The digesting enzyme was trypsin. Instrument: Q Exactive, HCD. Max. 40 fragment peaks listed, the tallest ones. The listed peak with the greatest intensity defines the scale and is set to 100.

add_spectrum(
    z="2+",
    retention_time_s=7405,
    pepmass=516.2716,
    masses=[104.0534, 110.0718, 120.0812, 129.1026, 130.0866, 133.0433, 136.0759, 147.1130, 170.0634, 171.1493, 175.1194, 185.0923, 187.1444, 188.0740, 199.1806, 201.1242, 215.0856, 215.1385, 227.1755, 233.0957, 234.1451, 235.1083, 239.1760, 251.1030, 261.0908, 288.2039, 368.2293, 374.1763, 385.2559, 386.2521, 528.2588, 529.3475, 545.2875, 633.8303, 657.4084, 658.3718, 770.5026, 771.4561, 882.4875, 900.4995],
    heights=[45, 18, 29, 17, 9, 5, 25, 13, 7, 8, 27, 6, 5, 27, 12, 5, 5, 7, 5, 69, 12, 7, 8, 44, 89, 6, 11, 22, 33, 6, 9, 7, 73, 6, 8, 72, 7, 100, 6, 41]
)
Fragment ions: y(1)+ +R at 175.1194, y(2)+ +L at 288.2039, y(3)+ +P at 385.2559, y(4)+ +C[Carbamidomethyl] at 545.2875, y(5)+ +L at 658.3718, y(6)+ +L at 771.4561, y(7)+ +E at 900.4995, b(2)+ +ME at 261.0908, b(3)+ +L at 374.1763, y(3)-NH3+ at 368.2293, y(4)-NH3+ at 528.2588, y(7)-H2O+ at 882.4875, a(2)+ at 233.0957, int. LL-CO at 199.1806, int. LL at 227.1755, immonium M at 104.0534, immonium C(cam) at 133.0433
First choice: MELLC[Carbamidomethyl]PLR
Match confidence: firm, 99%
Close rivals: none
Molecular formula: C44H78N12O12S2
Calculated mass: 1030.5304 Da
Mass error: -1.7 ppm
Share of listed intensity explained: 69%
Cleavages seen: 7 of 7
Protein match: Caspase-8 (CASP18, Q4JQQ0)
Residues: 406-413
Stretches of unproven order: none